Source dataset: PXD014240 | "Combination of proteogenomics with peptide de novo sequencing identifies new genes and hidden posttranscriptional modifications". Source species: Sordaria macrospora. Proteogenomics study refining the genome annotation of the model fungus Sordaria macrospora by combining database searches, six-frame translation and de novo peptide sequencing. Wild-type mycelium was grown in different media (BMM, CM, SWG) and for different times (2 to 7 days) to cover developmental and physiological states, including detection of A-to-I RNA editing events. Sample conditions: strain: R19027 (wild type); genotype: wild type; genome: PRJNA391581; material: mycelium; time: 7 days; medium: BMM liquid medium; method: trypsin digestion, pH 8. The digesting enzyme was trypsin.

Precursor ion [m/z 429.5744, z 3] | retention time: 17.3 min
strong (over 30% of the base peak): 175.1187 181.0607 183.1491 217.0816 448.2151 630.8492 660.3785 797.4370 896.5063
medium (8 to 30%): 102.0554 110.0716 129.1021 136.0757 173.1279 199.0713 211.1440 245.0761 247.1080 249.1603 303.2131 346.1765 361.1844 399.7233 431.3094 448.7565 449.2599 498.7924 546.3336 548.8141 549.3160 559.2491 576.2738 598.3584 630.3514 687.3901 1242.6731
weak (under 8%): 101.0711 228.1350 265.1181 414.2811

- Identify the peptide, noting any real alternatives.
  IKNLELQSADR (0.99)

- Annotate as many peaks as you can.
  y1 at 175.1187 | y3 at 361.1844 | y4 at 448.2151 | y5 at 576.2738 | b5 at 598.3584 | y5-NH3 at 559.2491 | immonium Q at 101.0711 | immonium E at 102.0554
Likely also present: DEPLYTVVHNDKKR, charge 4, m/z 429.23; its peaks: b2 at 245.0761 | y2 at 303.2131 | y3 at 431.3094 | y4 at 546.3336 | y5 at 660.3785 | y6 at 797.4370 | y7 at 896.5063